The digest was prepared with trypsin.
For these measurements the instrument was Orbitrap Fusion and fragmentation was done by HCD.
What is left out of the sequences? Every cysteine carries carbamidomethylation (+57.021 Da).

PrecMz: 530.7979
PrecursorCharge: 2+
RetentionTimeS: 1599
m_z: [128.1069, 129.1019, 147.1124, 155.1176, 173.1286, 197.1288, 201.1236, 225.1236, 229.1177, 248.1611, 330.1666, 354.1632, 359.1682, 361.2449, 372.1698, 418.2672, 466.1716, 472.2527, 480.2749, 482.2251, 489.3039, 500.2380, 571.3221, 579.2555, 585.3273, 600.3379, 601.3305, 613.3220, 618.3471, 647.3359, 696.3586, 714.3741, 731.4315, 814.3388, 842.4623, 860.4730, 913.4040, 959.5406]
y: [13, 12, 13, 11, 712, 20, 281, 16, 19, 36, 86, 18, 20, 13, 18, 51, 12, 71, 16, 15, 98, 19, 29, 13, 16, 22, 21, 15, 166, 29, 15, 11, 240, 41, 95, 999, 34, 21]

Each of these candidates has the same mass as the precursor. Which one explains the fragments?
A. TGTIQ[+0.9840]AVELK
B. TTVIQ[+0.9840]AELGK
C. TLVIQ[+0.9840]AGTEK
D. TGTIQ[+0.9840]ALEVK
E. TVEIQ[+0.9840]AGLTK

Option: E; peptide: TVEIQ[+0.9840]AGLTK. Matched fragment ions of the b and y series: 3 for A, 3 for B, 3 for C, 3 for D and 12 for E.

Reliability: almost certain
Explained peaks:
y1-H2O: 129.1019
y1: 147.1124
a2: 173.1286
b2: 201.1236
internal VE: 229.1177
y2: 248.1611
b3: 330.1666
y3: 361.2449
y4: 418.2672
y9^2: 480.2749
y5: 489.3039
y6-H2O: 600.3379
y6: 618.3471
y7: 731.4315
y8-H2O: 842.4623
y8: 860.4730
y9: 959.5406